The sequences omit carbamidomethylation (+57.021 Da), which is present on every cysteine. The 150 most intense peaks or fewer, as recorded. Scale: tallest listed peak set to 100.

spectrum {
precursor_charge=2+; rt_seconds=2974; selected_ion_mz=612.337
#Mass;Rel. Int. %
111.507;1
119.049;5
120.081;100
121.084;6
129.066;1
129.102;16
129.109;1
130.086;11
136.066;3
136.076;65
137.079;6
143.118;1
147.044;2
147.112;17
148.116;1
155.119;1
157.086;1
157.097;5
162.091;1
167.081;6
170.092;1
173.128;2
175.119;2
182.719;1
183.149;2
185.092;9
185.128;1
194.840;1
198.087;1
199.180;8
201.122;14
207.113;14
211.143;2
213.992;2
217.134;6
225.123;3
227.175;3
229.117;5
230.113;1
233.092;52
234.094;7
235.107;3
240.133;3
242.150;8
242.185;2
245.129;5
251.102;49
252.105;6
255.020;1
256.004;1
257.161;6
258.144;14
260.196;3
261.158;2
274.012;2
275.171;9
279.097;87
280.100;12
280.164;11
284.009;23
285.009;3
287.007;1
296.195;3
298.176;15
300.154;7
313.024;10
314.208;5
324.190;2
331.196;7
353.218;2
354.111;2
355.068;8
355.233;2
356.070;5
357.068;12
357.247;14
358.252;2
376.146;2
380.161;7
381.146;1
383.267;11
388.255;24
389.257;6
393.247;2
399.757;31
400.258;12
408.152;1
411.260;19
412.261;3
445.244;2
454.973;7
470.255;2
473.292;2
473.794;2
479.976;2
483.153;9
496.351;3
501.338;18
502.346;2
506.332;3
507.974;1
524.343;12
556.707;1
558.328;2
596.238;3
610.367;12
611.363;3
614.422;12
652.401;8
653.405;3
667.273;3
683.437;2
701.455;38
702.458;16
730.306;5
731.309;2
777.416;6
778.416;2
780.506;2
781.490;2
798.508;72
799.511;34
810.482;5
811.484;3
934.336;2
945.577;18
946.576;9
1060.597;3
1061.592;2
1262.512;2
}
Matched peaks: 120.081 (immonium F), 121.084 (immonium F isotope), 129.102 (y1-H2O), 130.086 (y1-NH3), 136.076 (immonium Y), 137.079 (immonium Y isotope), 147.112 (y1), 148.116 (y1 isotope), 157.097 (internal-PS-CO), 167.081 (internal-PS-H2O), 173.128 (internal-SL-CO), 185.092 (internal-PS), 199.180 (internal-LI-CO), 201.122 (internal-SL), 217.134 (internal-FP-CO), 227.175 (internal-LI), 242.150 (internal-LQ), 245.129 (internal-FP), 251.102 (a2), 252.105 (a2 isotope), 257.161 (y2-H2O), 258.144 (y2-NH3), 275.171 (y2), 279.097 (b2), 280.100 (b2 isotope), 280.164 (internal-PSL-H2O), 296.195 (internal-SLI-H2O), 298.176 (internal-PSL), 314.208 (internal-SLI), 355.233 (internal-ILQ), 388.255 (y3), 389.257 (y3 isotope), 399.757 (y7++), 400.258 (y7++ isotope), 408.152 (b3-H2O), 411.260 (internal-PSLI), 412.261 (internal-PSLI isotope), 445.244 (internal-FPSL), 473.292 (y8++), 473.794 (y8++ isotope), 501.338 (y4), 502.346 (y4 isotope), 524.343 (internal-PSLIL), 614.422 (y5), 652.401 (internal-PSLILQ), 653.405 (internal-PSLILQ isotope), 701.455 (y6), 702.458 (y6 isotope), 798.508 (y7), 799.511 (y7 isotope), 945.577 (y8), 946.576 (y8 isotope), 1060.597 (y9), 1061.592 (y9 isotope)
Proposed peptide: YDFPSLILQK 0.99
Modified residues: none
Calculated monoisotopic mass: 1222.6598 Da
Matched intensity: 72%
Backbone bonds with an ion: 9 of 9
From protein: MKI67 FHA domain-interacting nucleolar phosphoprotein (NIFK, Q9BYG3)
Protein's organism: Homo sapiens
Neutral mass: 1222.659 Da
Order not shown by the fragments: none

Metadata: Species: Homo sapiens. Tandem mass spectra were obtained by HCD.